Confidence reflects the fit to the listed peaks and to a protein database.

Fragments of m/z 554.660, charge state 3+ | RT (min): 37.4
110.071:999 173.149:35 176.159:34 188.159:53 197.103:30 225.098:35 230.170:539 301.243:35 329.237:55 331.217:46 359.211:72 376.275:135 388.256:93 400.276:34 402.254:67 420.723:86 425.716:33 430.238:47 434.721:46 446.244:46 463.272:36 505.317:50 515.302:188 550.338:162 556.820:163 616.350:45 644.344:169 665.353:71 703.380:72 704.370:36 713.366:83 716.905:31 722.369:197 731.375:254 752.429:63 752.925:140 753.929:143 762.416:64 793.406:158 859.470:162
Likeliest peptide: (tmt)-ESK(tmt)PPDSSK(tmt) [firm, 99%]
Mods: a TMT 6/10/11-plex tag on the N-terminus, a TMT 6/10/11-plex tag on K3 and a TMT 6/10/11-plex tag on K9 | Formula: C64[13C]12H127N14[15N]3O23 | Theoretical neutral mass: 1660.9604 Da | Protein: Serotransferrin (TF, Q29443) | Residues: 351-359 | Protein's organism: Bos taurus | Observed mass: 1660.958 Da | Residues whose order the peaks leave open: P5-D6
Identified fragments: y_1 376.275, y_3 550.338, y_5 762.416, y_6 859.470, y_6++ 430.238, b_1 359.211, b_2 446.244, b_3++ 402.254, b_6++ 556.820, a_1 331.217, whole tag 230.170

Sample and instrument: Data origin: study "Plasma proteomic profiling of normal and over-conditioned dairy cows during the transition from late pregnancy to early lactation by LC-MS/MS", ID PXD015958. Derived from Bos taurus. Experimental condition: strain: Holstein; material: blood plasma. For digestion, trypsin was used. Acquisition was done on Q Exactive Plus.